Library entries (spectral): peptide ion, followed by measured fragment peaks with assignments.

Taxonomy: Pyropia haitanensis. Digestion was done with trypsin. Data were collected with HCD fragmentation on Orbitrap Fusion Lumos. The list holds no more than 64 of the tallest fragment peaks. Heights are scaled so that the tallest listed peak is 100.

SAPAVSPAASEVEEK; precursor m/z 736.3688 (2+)
141.10	23	?
158.09	15	?
169.10	56	?
175.12	20	?
178.19	11	?
178.23	100	?
178.26	11	?
184.10	7	?
207.31	7	?
208.65	6	?
232.14	36	?
268.16	27	internal PAV
277.70	7	?
279.24	9	?
289.01	9	?
327.16	23	b4
337.19	8	?
355.20	12	?
508.25	13	?
509.25	36	?
510.26	56	?
555.28	10	internal PAASEV
657.34	18	y13++
714.83	10	?
718.29	22	?
719.29	12	?
720.34	11	y6
791.39	12	y7
959.46	91	y9
1046.50	85	y10
1145.57	30	y11
1146.59	17	?
1216.60	17	y12
Certainty: almost certain, 99%

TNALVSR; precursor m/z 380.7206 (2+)
84.08	6	?
86.10	11	imm(L/I)
110.07	33	?
113.03	6	?
120.08	4	?
127.05	7	?
129.07	24	?
129.10	26	?
130.06	6	?
130.09	9	?
136.08	19	?
147.11	11	?
157.13	9	internal AL-CO
158.09	18	y1-NH3
159.11	6	?
170.06	6	?
171.08	15	?
175.12	56	y1
178.22	20	?
181.06	5	?
185.13	11	internal AL
188.10	7	a2
195.09	5	?
198.08	10	b2-H2O
199.07	11	b2-NH3
207.11	6	?
209.09	16	?
216.10	56	b2
226.12	15	?
227.11	6	?
235.15	9	?
237.13	4	?
241.13	5	?
242.11	28	?
245.12	22	y2-NH3
252.10	5	?
254.15	6	?
262.15	29	y2
269.13	6	b3-H2O
270.11	12	b3-NH3
279.05	7	?
287.14	19	b3
297.06	9	?
309.12	6	?
334.15	8	?
335.15	10	?
343.21	5	y3-H2O
344.19	12	y3-NH3
355.20	24	?
361.22	91	y3
362.14	8	?
363.13	6	?
369.22	12	?
474.31	55	y4
545.34	100	y5
574.30	6	?
624.30	36	?
625.31	7	?
632.42	7	?
642.36	15	y6-NH3
659.39	30	y6
662.35	6	?
678.13	5	?
739.40	5	?
Certainty: almost certain, 99%